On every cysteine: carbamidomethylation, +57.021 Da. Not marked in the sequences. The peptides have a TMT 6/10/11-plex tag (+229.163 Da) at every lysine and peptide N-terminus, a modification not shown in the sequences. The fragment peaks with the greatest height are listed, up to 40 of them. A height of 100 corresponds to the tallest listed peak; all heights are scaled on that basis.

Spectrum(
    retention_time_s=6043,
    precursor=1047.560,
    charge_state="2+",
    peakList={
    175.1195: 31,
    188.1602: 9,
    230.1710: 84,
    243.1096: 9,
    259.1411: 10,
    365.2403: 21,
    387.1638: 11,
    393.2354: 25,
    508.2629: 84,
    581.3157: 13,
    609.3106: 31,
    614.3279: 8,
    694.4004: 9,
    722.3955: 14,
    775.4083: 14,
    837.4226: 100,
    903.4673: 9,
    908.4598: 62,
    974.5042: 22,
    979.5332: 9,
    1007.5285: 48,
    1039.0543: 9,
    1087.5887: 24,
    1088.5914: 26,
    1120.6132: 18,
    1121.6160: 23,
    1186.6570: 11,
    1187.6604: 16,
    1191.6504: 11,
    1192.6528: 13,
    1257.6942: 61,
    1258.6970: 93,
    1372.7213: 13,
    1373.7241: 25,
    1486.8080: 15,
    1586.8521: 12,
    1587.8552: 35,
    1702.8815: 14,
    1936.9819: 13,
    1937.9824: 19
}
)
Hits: {"YDTLDAVLAQGSNQITR": "very high, 99%"}
Modified residues: only the fixed ones | Elemental formula: C87[13C]4H149N24[15N]O31 | Share of listed intensity explained: 88% | Backbone bonds with an ion: 11 of 16 | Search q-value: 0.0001 | From protein: Glycine--tRNA ligase beta subunit (glyS, B8FUJ0) | Residues: 547-563 | Order not shown by the fragments: G11-T16
Identified fragments: y1 = 175.1195 | intact tag = 230.1710 | NQ internal = 243.1096 | y2-NH3 = 259.1411 | a1 = 365.2403 | QGSN internal = 387.1638 | b1 = 393.2354 | b2 = 508.2629 | a3 = 581.3157 | b3 = 609.3106 | y5-NH3 = 614.3279 | a4 = 694.4004 | b4 = 722.3955 | y7 = 775.4083 | b5 = 837.4226 | y8 = 903.4673 | b6 = 908.4598 | y9 = 974.5042 | a7 = 979.5332 | b7 = 1007.5285 | precursor-NH3^2+ = 1039.0543 | y10 = 1087.5887 | y10 isotope = 1088.5914 | b8 = 1120.6132 | b8 isotope = 1121.6160 | y11 = 1186.6570 | y11 isotope = 1187.6604 | b9 = 1191.6504 | b9 isotope = 1192.6528 | y12 = 1257.6942 | y12 isotope = 1258.6970 | y13 = 1372.7213 | y15 = 1586.8521

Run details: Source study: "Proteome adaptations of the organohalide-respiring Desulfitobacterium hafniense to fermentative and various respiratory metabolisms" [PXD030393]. Organism of origin: Desulfitobacterium hafniense DCB-2. Conditions of this sample: strain: DCB-2; material: cells; extract: OFF-Gel peptide fraction; fraction: 01. The digestion used trypsin. Precursors were fragmented using HCD; instrument: Orbitrap Fusion Lumos.